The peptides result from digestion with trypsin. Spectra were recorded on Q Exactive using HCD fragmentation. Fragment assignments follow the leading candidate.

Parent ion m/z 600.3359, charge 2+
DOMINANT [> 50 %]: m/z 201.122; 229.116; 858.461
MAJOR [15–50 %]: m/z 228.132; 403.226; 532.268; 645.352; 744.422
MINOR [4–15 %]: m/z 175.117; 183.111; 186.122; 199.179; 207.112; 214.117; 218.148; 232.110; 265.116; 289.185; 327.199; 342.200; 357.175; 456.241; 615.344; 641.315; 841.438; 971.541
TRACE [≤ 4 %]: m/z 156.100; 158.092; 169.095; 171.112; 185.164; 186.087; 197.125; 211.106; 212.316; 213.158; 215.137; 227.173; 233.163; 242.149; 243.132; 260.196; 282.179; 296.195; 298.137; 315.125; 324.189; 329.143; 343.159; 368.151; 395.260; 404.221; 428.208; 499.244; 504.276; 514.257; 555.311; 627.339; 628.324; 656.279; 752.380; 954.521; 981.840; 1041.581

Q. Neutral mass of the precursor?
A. Mass (neutral) 1198.657 Da, computed as (m/z − 1.00728) × 2.

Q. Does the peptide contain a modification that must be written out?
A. No reportable modification.

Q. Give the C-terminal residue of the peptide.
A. Residue: lysine (K).

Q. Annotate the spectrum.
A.
- 218.148: y2
- 289.185: y3
- 403.226: y4
- 532.268: y5
- 645.352: y6
- 744.422: y7
- 858.461: y8
- 971.541: y9
- 229.116: b2
- 342.200: b3
- 456.241: b4
- 555.311: b5
- 514.257: y5-H2O
- 627.339: y6-H2O
- 628.324: y6-NH3
- 841.438: y8-NH3
- 954.521: y9-NH3
- 211.106: b2-H2O
- 324.189: b3-H2O
- 201.122: a2
- 158.092: internal NA-CO
- 185.164: internal VI-CO
- 186.087: internal NA
- 186.122: internal NV-CO
- 199.179: internal LI-CO
- 213.158: internal VI
- 214.117: internal NV
- 215.137: internal IE-CO
- 227.173: internal LI
- 228.132: internal IN
- 243.132: internal IE
- 315.125: internal ENA
- 327.199: internal INV
- 357.175: internal IEN
- 428.208: internal IENA

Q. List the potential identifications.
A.
- DLINVIENAAK, 99%

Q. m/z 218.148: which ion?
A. The peak at m/z 218.148 comes from y2, that is, the last 2 residues (AK), charge 1+.